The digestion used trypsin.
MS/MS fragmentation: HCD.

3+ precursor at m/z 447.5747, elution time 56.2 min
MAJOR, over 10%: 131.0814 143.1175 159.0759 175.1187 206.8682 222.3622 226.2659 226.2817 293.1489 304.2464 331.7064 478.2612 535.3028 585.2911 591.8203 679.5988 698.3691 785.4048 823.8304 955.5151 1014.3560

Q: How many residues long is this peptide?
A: Peptide length = 13 residues.

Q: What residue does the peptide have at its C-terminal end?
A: R, arginine.

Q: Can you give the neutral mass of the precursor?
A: Neutral mass = 3 × (m/z − 1.00728) = 1339.702 Da.

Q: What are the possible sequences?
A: SAGGIGLSIHC[+57.0215]IR - 0.99

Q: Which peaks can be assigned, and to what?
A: 131.08 -> a2; 159.08 -> b2; 175.12 -> y1; 293.15 -> y4^2+; 478.26 -> y8^2+; 585.29 -> y4; 591.82 -> y11^2+; 698.37 -> y5; 785.40 -> y6; 955.52 -> y8

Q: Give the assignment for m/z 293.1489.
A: That's y4^2+ at m/z 293.1489, in other words the last 4 residues (HCIR), charge 2+.

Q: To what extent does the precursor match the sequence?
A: Theory gives m/z 447.5750; the error is then -0.6 ppm.